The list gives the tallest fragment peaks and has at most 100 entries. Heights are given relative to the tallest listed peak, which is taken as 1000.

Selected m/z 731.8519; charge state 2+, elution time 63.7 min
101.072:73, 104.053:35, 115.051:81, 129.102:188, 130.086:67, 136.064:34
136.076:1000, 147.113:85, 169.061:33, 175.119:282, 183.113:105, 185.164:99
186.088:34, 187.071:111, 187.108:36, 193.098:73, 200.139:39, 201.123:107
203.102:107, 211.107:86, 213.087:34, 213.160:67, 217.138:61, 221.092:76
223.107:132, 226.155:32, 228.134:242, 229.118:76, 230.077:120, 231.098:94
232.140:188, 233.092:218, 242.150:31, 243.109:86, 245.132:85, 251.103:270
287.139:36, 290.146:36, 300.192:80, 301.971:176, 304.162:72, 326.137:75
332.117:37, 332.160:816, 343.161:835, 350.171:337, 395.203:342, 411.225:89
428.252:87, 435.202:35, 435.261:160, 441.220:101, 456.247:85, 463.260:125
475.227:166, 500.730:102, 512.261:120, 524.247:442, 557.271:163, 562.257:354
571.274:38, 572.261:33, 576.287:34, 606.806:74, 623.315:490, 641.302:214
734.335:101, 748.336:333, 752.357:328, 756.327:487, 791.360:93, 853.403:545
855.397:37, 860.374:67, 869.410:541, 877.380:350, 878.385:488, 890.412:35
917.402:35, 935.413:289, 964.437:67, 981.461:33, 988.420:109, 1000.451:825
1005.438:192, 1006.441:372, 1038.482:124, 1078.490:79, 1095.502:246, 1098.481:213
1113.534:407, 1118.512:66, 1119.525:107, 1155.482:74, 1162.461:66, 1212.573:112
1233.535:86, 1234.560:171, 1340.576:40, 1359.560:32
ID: YSVIMLDEAHER
Probability correct: 65%
Lower-ranked matches: YSVIMIDEAHER (35%)
I/L variants: identical fragment masses.
Measured neutral mass: 1461.689 Da
Assignments (best match):
175.119  y1 +R
304.162  y2 +E
441.220  y3 +H
512.261  y4 +A
641.302  y5 +E
756.327  y6 +D
869.410  y7 +L
1000.451  y8 +M
500.730  y8++
1113.534  y9 +I
557.271  y9++
606.806  y10++ +V
251.103  b2 +YS
350.171  b3 +V
463.260  b4 +I
287.139  y2-NH3
233.092  b2-H2O
332.160  b3-H2O
576.287  b5-H2O
571.274  b10-H2O++
223.107  a2
435.261  a4
300.192  internal-SVI
104.053  M immonium
136.076  Y immonium
Another precursor seems to contribute: KPESEYGSGYGGQTEVEYGR, charge 3, m/z 731.66; its peaks: b2 226.155, y2 232.140, y3 395.203, y4 524.247, y5 623.315, b6 734.335, y6 752.357, b7 791.360, y7 853.403, b8 878.385, b9 935.413, y8 981.461, y9 1038.482, y10 1095.502, b10 1098.481, b13 1340.576

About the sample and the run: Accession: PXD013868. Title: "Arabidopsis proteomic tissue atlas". The sample was sourced from Arabidopsis thaliana. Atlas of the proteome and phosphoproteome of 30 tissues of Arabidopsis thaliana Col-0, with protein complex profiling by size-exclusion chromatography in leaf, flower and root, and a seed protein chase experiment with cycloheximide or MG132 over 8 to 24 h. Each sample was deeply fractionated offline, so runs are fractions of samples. Conditions of this sample: strain: Columbia-0; genotype: wild type. The protein sample was treated with trypsin for digestion. Measured on Q Exactive HF (HCD).